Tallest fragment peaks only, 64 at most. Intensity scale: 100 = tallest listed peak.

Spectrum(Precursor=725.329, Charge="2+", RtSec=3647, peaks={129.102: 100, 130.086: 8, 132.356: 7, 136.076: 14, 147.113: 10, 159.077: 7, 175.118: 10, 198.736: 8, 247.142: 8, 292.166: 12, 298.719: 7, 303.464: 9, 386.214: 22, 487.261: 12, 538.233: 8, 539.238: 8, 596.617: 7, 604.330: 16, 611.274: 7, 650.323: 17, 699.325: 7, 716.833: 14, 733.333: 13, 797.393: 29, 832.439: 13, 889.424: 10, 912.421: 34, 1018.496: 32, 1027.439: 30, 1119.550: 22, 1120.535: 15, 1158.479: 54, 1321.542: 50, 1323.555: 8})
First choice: KYMDDFYTPNR
P(correct): 0.99
Modified residues: none
Monoisotopic mass: 1448.6395 Da
Cleavages seen: 9 of 10
Order taken from the database: P9-N10
Fragment matches:
imm(Y) 136.076
y1 175.118
b2 292.166
y3 386.214
y4 487.261
b4 538.233
y5 650.323
y6 797.393
y7 912.421
y8 1027.439
y9 1158.479
y10 1321.542
Likely also present: GDGTTGEDITENLK (2+, m/z 725.34): y1 147.113, y5 604.330, y7 832.439, y9 1018.496, y10 1119.550

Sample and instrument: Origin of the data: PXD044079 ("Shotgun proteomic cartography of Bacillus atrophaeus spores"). Sample origin: Bacillus atrophaeus ATCC 9372. Conditions of this sample: strain: ATCC 9372; material: spores; extract: SDS-PAGE single band, trypsin digest. The protease used was trypsin. Measured on Q Exactive HF.